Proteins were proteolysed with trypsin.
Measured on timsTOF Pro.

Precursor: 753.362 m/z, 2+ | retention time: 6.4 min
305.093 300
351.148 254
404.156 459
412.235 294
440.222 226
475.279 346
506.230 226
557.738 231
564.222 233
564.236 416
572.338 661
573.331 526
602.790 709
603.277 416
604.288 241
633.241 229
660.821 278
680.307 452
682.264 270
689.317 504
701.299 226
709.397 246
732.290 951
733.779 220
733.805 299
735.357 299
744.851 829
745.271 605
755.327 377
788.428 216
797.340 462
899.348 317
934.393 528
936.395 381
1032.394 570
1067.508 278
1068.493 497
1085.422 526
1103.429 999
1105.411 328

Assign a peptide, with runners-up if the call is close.
- TSLHDQDHPTLNK, probability 99%

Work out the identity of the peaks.
ion	m/z
precursor-NH3^2+	744.851
y10^2+	602.790
y5	572.338
b8	934.393
b7	797.340
b12^2+	680.307
y4	475.279
y9	1067.508
y6	709.397
b10-H2O^2+	557.738

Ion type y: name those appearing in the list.
y4, y5, y6, y9 and y10.

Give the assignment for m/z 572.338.
Ion y5 is the peak at m/z 572.338: the last 5 residues (PTLNK), charge 1+.

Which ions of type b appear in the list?
b7, b8 and b12.